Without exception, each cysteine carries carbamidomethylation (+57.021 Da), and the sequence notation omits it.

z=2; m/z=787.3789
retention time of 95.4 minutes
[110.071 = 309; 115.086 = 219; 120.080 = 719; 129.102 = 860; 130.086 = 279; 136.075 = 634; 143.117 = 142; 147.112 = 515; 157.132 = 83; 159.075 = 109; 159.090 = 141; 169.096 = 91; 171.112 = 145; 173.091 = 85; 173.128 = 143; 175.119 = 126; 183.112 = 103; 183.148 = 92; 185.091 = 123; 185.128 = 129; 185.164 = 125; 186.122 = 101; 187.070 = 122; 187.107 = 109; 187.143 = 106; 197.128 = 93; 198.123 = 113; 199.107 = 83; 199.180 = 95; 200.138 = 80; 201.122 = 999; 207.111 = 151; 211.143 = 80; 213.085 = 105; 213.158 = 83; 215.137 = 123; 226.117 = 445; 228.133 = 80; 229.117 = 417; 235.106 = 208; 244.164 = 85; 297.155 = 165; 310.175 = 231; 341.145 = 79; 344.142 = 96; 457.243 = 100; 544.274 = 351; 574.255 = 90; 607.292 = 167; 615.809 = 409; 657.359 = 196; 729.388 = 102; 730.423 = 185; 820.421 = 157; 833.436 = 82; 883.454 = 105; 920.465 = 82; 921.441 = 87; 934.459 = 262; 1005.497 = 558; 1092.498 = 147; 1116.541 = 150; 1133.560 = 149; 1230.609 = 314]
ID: DIDPQANYISFYK
Est. probability: 99%
Molecular formula: C73H104N16O23; Calculated mass: 1572.7460 Da; Mass error: -1.8 ppm; Matched intensity: 69%; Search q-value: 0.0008; Precursor neutral mass: 1572.743 Da
Peaks accounted for:
120.08 F immonium
129.10 y1-H2O
130.09 y1-NH3
136.08 Y immonium
147.11 y1
185.09 internal DP-CO
198.12 internal PQ-CO
201.12 a2
207.11 internal SF-CO
213.09 internal DP
226.12 internal PQ
229.12 b2
235.11 internal SF
297.16 internal PQA
310.18 y2
341.15 internal DPQ
344.14 b3
457.24 y3
544.27 y4
574.26 internal PQANY
607.29 y10-NH3++
615.81 y10++
657.36 y5
820.42 y6
934.46 y7
1005.50 y8
1116.54 y9-NH3
1133.56 y9
1230.61 y10

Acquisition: The proteins underwent trypsin digestion. Recorded with HCD fragmentation (instrument: Q Exactive Plus).